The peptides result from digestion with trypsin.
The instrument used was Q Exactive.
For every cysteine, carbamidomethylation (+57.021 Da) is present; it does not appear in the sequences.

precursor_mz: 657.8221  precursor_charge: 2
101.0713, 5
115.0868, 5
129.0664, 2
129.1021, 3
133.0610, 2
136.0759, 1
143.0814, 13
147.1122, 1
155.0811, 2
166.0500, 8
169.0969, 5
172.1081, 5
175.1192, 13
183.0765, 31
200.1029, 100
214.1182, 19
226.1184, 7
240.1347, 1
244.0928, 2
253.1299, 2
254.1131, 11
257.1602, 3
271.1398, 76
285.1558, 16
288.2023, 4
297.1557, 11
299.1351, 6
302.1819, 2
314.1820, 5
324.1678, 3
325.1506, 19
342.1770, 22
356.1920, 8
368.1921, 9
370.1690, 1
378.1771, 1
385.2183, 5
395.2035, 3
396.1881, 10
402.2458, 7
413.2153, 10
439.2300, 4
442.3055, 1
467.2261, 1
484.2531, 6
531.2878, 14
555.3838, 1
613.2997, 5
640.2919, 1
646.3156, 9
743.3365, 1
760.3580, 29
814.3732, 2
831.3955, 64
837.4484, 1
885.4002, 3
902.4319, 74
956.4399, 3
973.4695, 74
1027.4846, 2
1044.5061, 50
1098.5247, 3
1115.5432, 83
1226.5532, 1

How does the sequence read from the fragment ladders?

Precursor record: m/z 657.8221 | charge 2+ | neutral mass 1313.630 Da.

Beginning at water plus a proton (19.018), read the y ions from the C-terminus:
y1 175.1192: +156.1014 = R
y2 288.2023: +113.0831 = L/I
y3 402.2458: +114.0435 = N
y4 531.2878: +129.0420 = E
y5 646.3156: +115.0278 = D
y6 760.3580: +114.0424 = N
y7 831.3955: +71.0375 = A
y8 902.4319: +71.0364 = A
y9 973.4695: +71.0376 = A
y10 1044.5061: +71.0366 = A
y11 1115.5432: +71.0371 = A
What remains between the final y ion and the whole peptide (MH+)? 199.09 = possibly A + Q

Reading the b ions from the N-terminus, with a proton (1.007) as the start:
b2 200.1029: +199.0956 = possibly A + Q
b3 271.1398: +71.0369 = A
b4 342.1770: +71.0372 = A
b5 413.2153: +71.0383 = A
b6 484.2531: +71.0378 = A

Result: (199.0956 Da)AAAAANDENLR, incomplete where a mass is shown. L = Leu or Ile.

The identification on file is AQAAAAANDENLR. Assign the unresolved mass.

Gap 199.0956 -> AQ (199.096)
Total: 1313.632 Da calculated, 1313.630 Da from the precursor.

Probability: 99%
Peak annotations:
200.1029 → b2
1115.5432 → y11
271.1398 → b3
973.4695 → y9
902.4319 → y8
831.3955 → y7
1044.5061 → y10
183.0765 → b2-NH3
760.3580 → y6
342.1770 → b4
325.1506 → b4-NH3
214.1182 → internal AAA
285.1558 → internal AAAA
531.2878 → y4
143.0814 → internal AA
175.1192 → y1
254.1131 → b3-NH3
396.1881 → b5-NH3
413.2153 → b5
646.3156 → y5
402.2458 → y3
484.2531 → b6
314.1820 → a4
385.2183 → y3-NH3
613.2997 → y12-H2O++
101.0713 → imm(Q)
115.0868 → internal AA-CO
172.1081 → a2
288.2023 → y2
956.4399 → y9-NH3
1098.5247 → y11-NH3
395.2035 → b5-H2O
885.4002 → y8-NH3
324.1678 → b4-H2O
253.1299 → b3-H2O
1027.4846 → y10-NH3
244.0928 → internal EN
814.3732 → y7-NH3
467.2261 → b6-NH3
743.3365 → y6-NH3